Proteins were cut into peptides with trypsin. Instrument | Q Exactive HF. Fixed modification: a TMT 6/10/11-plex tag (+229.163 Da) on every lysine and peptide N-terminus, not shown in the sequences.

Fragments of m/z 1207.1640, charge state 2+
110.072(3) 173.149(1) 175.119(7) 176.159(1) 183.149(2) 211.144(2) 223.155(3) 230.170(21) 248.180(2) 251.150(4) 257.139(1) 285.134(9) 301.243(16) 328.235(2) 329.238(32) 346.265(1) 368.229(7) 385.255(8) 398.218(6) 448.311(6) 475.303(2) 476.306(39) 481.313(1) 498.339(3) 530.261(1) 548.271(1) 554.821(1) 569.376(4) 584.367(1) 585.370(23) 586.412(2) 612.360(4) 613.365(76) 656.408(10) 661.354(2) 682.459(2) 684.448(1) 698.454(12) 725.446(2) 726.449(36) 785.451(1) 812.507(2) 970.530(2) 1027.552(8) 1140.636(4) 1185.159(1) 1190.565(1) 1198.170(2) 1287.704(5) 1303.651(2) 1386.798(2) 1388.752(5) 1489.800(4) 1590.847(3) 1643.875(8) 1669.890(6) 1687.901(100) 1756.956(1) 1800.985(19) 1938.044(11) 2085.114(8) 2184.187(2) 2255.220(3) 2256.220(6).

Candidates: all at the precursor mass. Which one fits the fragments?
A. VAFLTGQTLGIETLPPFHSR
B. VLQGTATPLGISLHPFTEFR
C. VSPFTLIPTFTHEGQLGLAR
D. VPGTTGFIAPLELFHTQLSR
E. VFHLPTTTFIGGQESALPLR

Which one? E, VFHLPTTTFIGGQESALPLR.

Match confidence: 99%
Fragment ions: 110.072 is H immonium, 175.119 is y1, 183.149 is int(LP-CO), 211.144 is int(LP), 223.155 is int(HL-CO), 230.170 is intact tag, 251.150 is int(HL), 257.139 is int(FH-CO), 285.134 is int(FH), 301.243 is a1, 329.238 is b1, 368.229 is y3-NH3, 385.255 is y3, 398.218 is int(FHL), 448.311 is a2, 476.306 is b2, 481.313 is y4-NH3, 498.339 is y4, 548.271 is int(PTTTF), 569.376 is y5, 585.370 is a3, 613.365 is b3, 656.408 is y6, 661.354 is int(PTTTFI), 698.454 is a4, 726.449 is b4, 785.451 is y7, 970.530 is y9, 1027.552 is y10, 1140.636 is y11, 1198.170 is precursor-H2O 2+, 1287.704 is y12, 1386.798 is b10, 1388.752 is y13, 1489.800 is y14, 1590.847 is y15, 1669.890 is y16-H2O, 1687.901 is y16, 1800.985 is y17, 1938.044 is y18, 2085.114 is y19